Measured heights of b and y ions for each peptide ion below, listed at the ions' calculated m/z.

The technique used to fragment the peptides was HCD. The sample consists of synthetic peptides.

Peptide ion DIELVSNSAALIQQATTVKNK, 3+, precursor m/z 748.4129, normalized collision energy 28
147.113|120 "y1"
229.118|290 "b2"
261.156|40 "y2"
358.161|440 "b3"
389.251|60 "y3"
471.245|210 "b4"
488.319|10 "y4"
570.313|50 "b5"
589.367|20 "y5"
657.345|20 "b6"
657.891|30 "y12++"
690.414|60 "y6"
693.409|50 "y13++"
736.925|70 "y14++"
761.452|40 "y7"
793.947|120 "y15++"
837.463|639 "y16++"
886.997|430 "y17++"
889.510|30 "y8"
943.539|999 "y18++"
1008.060|210 "y19++"
1017.569|50 "y9"
1049.063|60 "b20++"
1130.653|50 "y10"
1243.737|30 "y11"
1314.774|20 "y12"

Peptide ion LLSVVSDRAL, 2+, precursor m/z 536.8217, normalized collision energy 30
227.175|310 "b2"
314.207|120 "b3"
330.687|30 "y6++"
359.240|40 "y3"
413.276|20 "b4"
471.274|20 "b9++"
474.267|50 "y4"
561.299|350 "y5"
660.367|519 "y6"
759.436|150 "y7"
846.468|999 "y8"
959.552|70 "y9"

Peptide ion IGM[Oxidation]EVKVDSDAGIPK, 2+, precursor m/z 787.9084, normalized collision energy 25
147.113|30 "y1"
244.166|999 "y2"
318.148|20 "b3"
447.191|50 "b4"
485.308|150 "y5"
546.259|90 "b5"
609.787|70 "b12++"
666.329|30 "b13++"
674.354|40 "b6"
687.367|40 "y7"
702.856|50 "y13++"
731.366|100 "y14++"
773.423|50 "b7"
802.394|100 "y8"
888.450|40 "b8"
901.463|120 "y9"
1029.557|130 "y10"
1090.509|120 "b10"
1128.626|40 "y11"
1161.546|20 "b11"
1218.567|110 "b12"
1257.668|30 "y12"
1331.651|440 "b13"

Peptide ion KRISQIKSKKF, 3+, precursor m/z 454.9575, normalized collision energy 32
166.086|999 "y1"
294.181|487 "y2"
307.193|128 "b5++"
319.205|102 "y5++"
363.735|102 "b6++"
375.747|102 "y6++"
422.276|102 "y3"
427.782|231 "b7++"
471.298|205 "b8++"
485.319|77 "b4"
509.308|538 "y4"
535.346|641 "b9++"
599.393|845 "b10++"
613.378|871 "b5"
637.403|589 "y5"
726.462|589 "b6"
750.487|128 "y6"
854.557|513 "b7"
941.589|102 "b8"
1069.684|102 "b9"

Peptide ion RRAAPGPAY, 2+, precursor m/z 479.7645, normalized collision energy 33
182.081|444 "y1"
305.183|444 "b6++"
350.171|555 "y3"
353.709|777 "b7++"
389.228|999 "b8++"
407.193|111 "y4"
455.284|333 "b4"
504.245|777 "y5"
575.282|222 "y6"
609.358|333 "b6"

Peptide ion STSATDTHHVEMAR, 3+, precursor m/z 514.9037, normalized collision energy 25
175.119|20 "y1"
189.087|180 "b2"
371.687|20 "y6++"
440.216|20 "y7++"
490.740|70 "y8++"
506.239|20 "y4"
548.254|50 "y9++"
598.777|190 "y10++"
605.308|20 "y5"
634.296|170 "y11++"
677.812|999 "y12++"
728.336|30 "y13++"
742.366|30 "y6"

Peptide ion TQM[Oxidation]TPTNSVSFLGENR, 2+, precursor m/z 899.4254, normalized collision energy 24
175.119|50 "y1"
230.114|390 "b2"
289.162|130 "y2"
377.149|240 "b3"
418.204|50 "y3"
475.226|500 "y4"
478.197|450 "b4"
575.249|10 "b5"
588.310|230 "y5"
660.831|220 "y12++"
676.297|30 "b6"
711.355|60 "y13++"
735.378|170 "y6"
784.872|290 "y14++"
790.340|50 "b7"
822.410|509 "y7"
848.902|40 "y15++"
877.372|30 "b8"
921.479|140 "y8"
976.440|70 "b9"
1008.511|210 "y9"
1063.472|20 "b10"
1122.554|100 "y10"
1210.541|30 "b11"
1223.601|50 "y11"
1320.654|999 "y12"
1323.625|60 "b12"
1421.702|250 "y13"
1509.689|10 "b14"
1568.737|140 "y14"

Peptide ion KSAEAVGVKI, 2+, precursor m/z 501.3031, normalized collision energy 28
132.102|95 "y1"
216.134|95 "b2"
260.197|619 "y2"
416.214|48 "b4"
416.287|190 "y4"
487.251|95 "b5"
515.355|95 "y5"
586.320|190 "b6"
586.392|48 "y6"
643.341|238 "b7"
715.435|95 "y7"
742.409|999 "b8"
786.472|190 "y8"
870.504|95 "b9"
873.504|571 "y9"

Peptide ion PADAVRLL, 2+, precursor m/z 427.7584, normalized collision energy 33
169.097|200 "b2"
284.124|220 "b3"
355.161|100 "b4"
401.287|130 "y3"
454.230|30 "b5"
500.355|160 "y4"
571.393|539 "y5"
686.420|849 "y6"
757.457|999 "y7"

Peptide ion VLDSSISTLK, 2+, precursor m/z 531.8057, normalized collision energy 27
147.113|20 "y1"
213.160|599 "b2"
260.197|20 "y2"
328.187|110 "b3"
361.245|30 "y3"
415.219|20 "b4"
448.277|70 "y4"
482.271|40 "y9++"
561.361|40 "y5"
648.393|70 "y6"
735.425|180 "y7"
850.452|999 "y8"
963.536|170 "y9"

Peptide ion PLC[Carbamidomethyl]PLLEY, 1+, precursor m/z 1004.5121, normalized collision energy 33
211.144|390 "b2"
311.124|20 "y2"
371.175|999 "b3"
424.208|40 "y3"
468.228|100 "b4"
581.312|220 "b5"
634.345|260 "y5"
694.396|120 "b6"
794.375|60 "y6"
823.438|60 "b7"

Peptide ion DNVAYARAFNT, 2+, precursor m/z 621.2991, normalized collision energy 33
120.066|40 "y1"
230.077|999 "b2"
234.108|40 "y2"
329.146|310 "b3"
400.183|70 "b4"
608.315|60 "y5"
679.352|220 "y6"
790.384|30 "b7"
842.416|519 "y7"
861.421|30 "b8"
913.453|699 "y8"
1008.490|50 "b9"
1012.521|110 "y9"
1122.533|20 "b10"

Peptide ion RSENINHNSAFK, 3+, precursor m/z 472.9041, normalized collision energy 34
147.113|609 "y1"
183.113|30 "y3++"
294.181|230 "y2"
352.180|150 "y6++"
365.218|70 "y3"
373.183|310 "b3"
409.201|30 "y7++"
426.210|420 "b7++"
452.250|170 "y4"
483.231|629 "b8++"
487.226|999 "b4"
526.747|729 "b9++"
562.266|260 "b10++"
566.293|260 "y5"
600.310|330 "b5"
703.352|250 "y6"
714.353|749 "b6"
817.395|140 "y7"
851.412|100 "b7"